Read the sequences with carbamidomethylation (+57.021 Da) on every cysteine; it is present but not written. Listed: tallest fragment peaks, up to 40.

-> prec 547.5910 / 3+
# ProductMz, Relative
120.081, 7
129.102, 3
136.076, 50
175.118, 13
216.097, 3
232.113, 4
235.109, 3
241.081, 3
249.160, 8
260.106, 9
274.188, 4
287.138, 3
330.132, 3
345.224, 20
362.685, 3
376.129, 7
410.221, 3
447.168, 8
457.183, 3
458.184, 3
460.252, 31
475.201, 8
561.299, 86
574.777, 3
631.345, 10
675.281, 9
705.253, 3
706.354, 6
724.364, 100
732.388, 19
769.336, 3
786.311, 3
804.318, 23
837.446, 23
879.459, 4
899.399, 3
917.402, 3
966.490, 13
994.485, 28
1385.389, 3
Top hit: VCSQAEELYTDAVR
Certainty: 0.99
Chemical formula: C68H109N19O26S; Monoisotopic mass: 1639.7512 Da; Matched intensity: 81%; Cleavages seen: 10 of 13; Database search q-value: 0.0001; From protein: Programmed cell death 6-interacting protein (LOC113493341, A0A7E5VFQ6); Protein positions: 227-240; Stretches of unproven order: V1-C2, S3-Q4, A5-E6
Marked peaks: 175.12 = y1, 274.19 = y2, 345.22 = y3, 460.25 = y4, 561.30 = y5, 724.36 = y6, 362.69 = y6++, 837.45 = y7, 966.49 = y8, 260.11 = b2, 475.20 = b4, 675.28 = b6, 804.32 = b7, 917.40 = b8, 706.35 = y6-H2O, 410.22 = y7-H2O++, 574.78 = y10-H2O++, 457.18 = b4-H2O, 786.31 = b7-H2O, 899.40 = b8-H2O, 232.11 = a2, 216.10 = SQ internal, 330.13 = AEE internal, 376.13 = CSQ internal, 447.17 = CSQA internal, 136.08 = Imm-Y

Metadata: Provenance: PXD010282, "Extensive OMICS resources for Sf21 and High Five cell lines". Species in the dataset: Spodoptera frugiperda and Trichoplusia ni. Sample conditions: strain: High Five; material: cells; extract: tryptic peptides, high pH reversed-phase prefractionated; method: MaxQuant Andromeda peak list, HCD FTMS. Cleavage enzyme: trypsin. Multiply charged fragments may be listed at their singly charged m/z, since the data were charge-deconvoluted.